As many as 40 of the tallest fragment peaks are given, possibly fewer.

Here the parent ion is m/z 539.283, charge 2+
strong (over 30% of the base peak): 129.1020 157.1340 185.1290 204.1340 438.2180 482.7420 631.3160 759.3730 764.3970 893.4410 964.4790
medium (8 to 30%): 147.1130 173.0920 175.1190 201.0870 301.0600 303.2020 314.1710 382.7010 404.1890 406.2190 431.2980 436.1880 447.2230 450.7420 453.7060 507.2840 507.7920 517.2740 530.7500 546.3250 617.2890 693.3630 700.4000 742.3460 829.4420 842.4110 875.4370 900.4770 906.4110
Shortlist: {"IAEAM(+15.99)DKVGK": "high"}
Share of listed intensity explained: 73% | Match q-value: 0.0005 | From protein: Chaperonin GroEL (groEL, P58723) | Location: 162-171 | Measured neutral mass: 1076.551 Da | Stretches of unproven order: none
Matched peaks:
129.1020 y1-H2O
147.1130 y1
157.1340 a2
173.0920 int AE-CO
185.1290 b2
201.0870 int AE
204.1340 y2
303.2020 y3
314.1710 b3
382.7010 y7++
431.2980 y4
438.2180 y8-H2O++
447.2230 y8++
450.7420 y9-CH4SO++
482.7420 y9++
507.2840 p-CH4SO++
546.3250 y5
693.3630 y6
700.4000 y7-CH4SO
764.3970 y7
829.4420 y8-CH4SO
875.4370 y8-H2O
893.4410 y8
900.4770 y9-CH4SO
964.4790 y9

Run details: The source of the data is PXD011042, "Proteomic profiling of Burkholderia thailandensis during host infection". The study covers Homo sapiens and Burkholderia thailandensis. Conditions of this sample: extract: total lysate (input); fraction: gel band 9. Digested with trypsin. Instrument for these spectra: Q Exactive.